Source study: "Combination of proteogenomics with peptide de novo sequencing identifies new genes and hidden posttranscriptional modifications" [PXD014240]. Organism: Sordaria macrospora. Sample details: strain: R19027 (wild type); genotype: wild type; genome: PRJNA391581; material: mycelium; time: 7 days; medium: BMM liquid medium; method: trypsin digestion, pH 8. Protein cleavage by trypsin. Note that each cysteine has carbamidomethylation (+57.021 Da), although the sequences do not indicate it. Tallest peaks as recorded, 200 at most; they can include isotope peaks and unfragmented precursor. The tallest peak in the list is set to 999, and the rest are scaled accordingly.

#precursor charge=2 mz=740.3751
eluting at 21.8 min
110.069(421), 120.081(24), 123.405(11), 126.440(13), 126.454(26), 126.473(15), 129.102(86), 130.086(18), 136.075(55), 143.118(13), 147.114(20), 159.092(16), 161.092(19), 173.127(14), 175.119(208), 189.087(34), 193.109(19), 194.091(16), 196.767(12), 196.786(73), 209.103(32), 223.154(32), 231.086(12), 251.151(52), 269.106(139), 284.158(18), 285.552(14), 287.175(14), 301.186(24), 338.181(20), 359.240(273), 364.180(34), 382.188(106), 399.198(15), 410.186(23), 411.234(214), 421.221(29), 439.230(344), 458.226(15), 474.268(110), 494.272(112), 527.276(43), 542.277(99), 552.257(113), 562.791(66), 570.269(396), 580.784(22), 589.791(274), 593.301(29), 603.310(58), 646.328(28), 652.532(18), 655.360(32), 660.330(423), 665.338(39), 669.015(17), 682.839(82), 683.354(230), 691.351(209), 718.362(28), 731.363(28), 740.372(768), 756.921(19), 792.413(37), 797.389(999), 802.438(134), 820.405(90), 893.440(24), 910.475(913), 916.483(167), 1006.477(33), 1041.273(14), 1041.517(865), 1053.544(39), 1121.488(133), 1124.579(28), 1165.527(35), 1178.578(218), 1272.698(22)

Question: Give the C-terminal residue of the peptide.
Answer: R, arginine.

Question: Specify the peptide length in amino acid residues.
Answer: Peptide length = 13 residues.

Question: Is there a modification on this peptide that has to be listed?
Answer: No, none to report.

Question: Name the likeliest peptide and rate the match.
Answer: TSLHMIHGEDIAR
Certainty: 0.99

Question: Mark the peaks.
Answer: 161.092 -> a2+ | 175.119 -> y1+ | 189.087 -> b2+ | 223.154 -> int LH-CO | 251.151 -> int LH | 269.106 -> int HM | 284.158 -> b3-H2O+ | 338.181 -> int SLH | 359.240 -> y3+ | 382.188 -> int LHM | 399.198 -> y7++ | 411.234 -> a4+ | 421.221 -> b4-H2O+ | 439.230 -> b4+ | 474.268 -> y4+ | 542.277 -> a5+ | 552.257 -> b5-H2O+ | 570.269 -> b5+ | 580.784 -> y10-H2O++ | 589.791 -> y10++ | 603.310 -> y5+ | 646.328 -> y11++ | 655.360 -> a6+ | 660.330 -> y6+ | 665.338 -> b6-H2O+ | 683.354 -> b6+ | 731.363 -> p-H2O++ | 740.372 -> p++ | 792.413 -> a7+ | 797.389 -> y7+ | 820.405 -> b7+ | 893.440 -> y8-NH3+ | 910.475 -> y8+ | 1006.477 -> b9+ | 1041.517 -> y9+ | 1178.578 -> y10+

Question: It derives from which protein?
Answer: NAD(P)-binding domain-containing protein (SMACR_05872, A0A8S8ZKC5), residues 218 to 230.

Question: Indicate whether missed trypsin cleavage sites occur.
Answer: No site was missed.

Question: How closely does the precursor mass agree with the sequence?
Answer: Compared with the calculated m/z (740.3723), the error amounts to +3.8 ppm.